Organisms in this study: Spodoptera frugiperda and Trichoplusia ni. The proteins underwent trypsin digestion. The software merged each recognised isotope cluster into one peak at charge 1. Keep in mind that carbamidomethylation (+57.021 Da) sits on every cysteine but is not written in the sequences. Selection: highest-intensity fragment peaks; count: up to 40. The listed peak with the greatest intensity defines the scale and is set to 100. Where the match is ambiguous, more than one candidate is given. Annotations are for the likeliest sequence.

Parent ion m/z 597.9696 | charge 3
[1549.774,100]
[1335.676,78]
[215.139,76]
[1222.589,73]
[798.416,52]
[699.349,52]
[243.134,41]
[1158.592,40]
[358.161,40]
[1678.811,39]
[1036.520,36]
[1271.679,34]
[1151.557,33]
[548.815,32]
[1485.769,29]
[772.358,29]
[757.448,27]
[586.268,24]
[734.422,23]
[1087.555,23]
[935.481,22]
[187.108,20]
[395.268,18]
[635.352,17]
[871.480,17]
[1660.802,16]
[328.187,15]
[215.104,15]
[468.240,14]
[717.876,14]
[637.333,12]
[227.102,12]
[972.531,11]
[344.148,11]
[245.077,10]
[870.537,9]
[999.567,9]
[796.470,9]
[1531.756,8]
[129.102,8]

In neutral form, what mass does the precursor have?
The calculation (m/z − 1.00728) × 3 returns 1790.887 Da.

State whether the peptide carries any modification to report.
Yes, namely oxidation on M13.

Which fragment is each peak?
586.27 y4
699.35 y5
798.42 y6
935.48 y7
468.24 y7^2+
1036.52 y8
1151.56 y9
1222.59 y10
1335.68 y11
717.88 y12^2+
1549.77 y13
1678.81 y14
243.13 b2
358.16 b3
635.35 y5-CH4SO
734.42 y6-CH4SO
871.48 y7-CH4SO
972.53 y8-CH4SO
1087.56 y9-CH4SO
1158.59 y10-CH4SO
1271.68 y11-CH4SO
1485.77 y13-CH4SO
1531.76 y13-H2O
1660.80 y14-H2O
215.14 a2
187.11 int DV-CO
215.10 int DV
245.08 int ED
328.19 int DVL
344.15 int EDV

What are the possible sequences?
- LEDVLADTHVLYM[Oxidation]TR (99%)

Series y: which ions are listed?
y4, y5, y6, y7, y8, y9, y10, y11, y12, y13 and y14.

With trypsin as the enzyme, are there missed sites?
No missed sites.

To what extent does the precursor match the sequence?
The computed m/z is 597.9697; the error is therefore -0.2 ppm.